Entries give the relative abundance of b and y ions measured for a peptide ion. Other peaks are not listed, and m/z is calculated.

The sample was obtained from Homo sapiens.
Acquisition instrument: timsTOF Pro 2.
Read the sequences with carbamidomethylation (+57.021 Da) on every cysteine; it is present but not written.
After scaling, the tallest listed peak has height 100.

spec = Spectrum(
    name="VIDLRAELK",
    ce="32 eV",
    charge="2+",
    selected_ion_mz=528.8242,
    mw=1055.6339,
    peaks=[(844.489, 100, "y7"), (910.536, 94, "b8"), (797.452, 91, "b7"), (597.372, 83, "b5"), (729.462, 83, "y6"), (616.378, 63, "y5"), (957.573, 43, "y8")]
)

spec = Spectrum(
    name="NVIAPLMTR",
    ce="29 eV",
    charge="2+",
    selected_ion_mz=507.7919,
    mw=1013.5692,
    peaks=[(617.344, 100, "y5"), (688.381, 48, "y6"), (801.465, 45, "y7"), (214.119, 40, "b2"), (327.203, 22, "b3"), (276.167, 9, "y2"), (520.291, 9, "y4"), (407.207, 5, "y3")]
)

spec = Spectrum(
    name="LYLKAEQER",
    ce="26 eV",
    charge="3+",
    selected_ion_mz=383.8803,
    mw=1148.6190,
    peaks=[(632.300, 100, "y5"), (432.220, 81, "y3"), (277.155, 67, "b2"), (561.263, 44, "y4"), (760.395, 15, "y6"), (380.701, 13, "y6²⁺")]
)

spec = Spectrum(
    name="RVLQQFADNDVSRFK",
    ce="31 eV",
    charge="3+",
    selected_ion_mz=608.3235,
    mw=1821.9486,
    peaks=[(980.480, 100, "y8"), (497.319, 97, "b4"), (369.261, 79, "b3"), (625.378, 70, "b5"), (636.383, 66, "y5"), (526.262, 65, "y9²⁺"), (537.314, 62, "y4"), (599.796, 59, "y10²⁺"), (751.410, 58, "y6"), (958.510, 57, "b8"), (1072.553, 57, "b9"), (843.484, 55, "b7"), (313.193, 53, "b5²⁺"), (433.230, 26, "y7²⁺"), (772.446, 24, "b6"), (865.453, 12, "y7"), (1051.517, 12, "y9"), (1187.580, 11, "b10")]
)

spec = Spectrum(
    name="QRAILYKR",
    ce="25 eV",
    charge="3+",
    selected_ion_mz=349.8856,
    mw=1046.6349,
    peaks=[(466.277, 100, "y3"), (356.204, 69, "b3"), (303.214, 32, "y2"), (579.361, 22, "y4"), (285.167, 20, "b2"), (582.372, 18, "b5"), (469.288, 17, "b4"), (763.482, 9, "y6"), (460.295, 5, "y7²⁺")]
)

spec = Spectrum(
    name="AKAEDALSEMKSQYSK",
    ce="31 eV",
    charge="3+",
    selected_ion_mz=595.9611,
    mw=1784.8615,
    peaks=[(544.258, 100, "y9²⁺"), (525.267, 82, "y4"), (600.800, 77, "y10²⁺"), (636.319, 74, "y11²⁺"), (793.872, 73, "y14²⁺"), (1046.482, 57, "b10"), (515.246, 55, "b5"), (1087.509, 55, "y9"), (631.308, 53, "b12²⁺"), (871.434, 50, "y7"), (758.353, 41, "y13²⁺"), (586.283, 39, "b6"), (612.299, 34, "y5"), (740.394, 34, "y6"), (915.442, 32, "b9"), (1386.657, 27, "y12"), (1000.477, 19, "y8"), (1200.593, 15, "y10"), (397.208, 14, "y3")]
)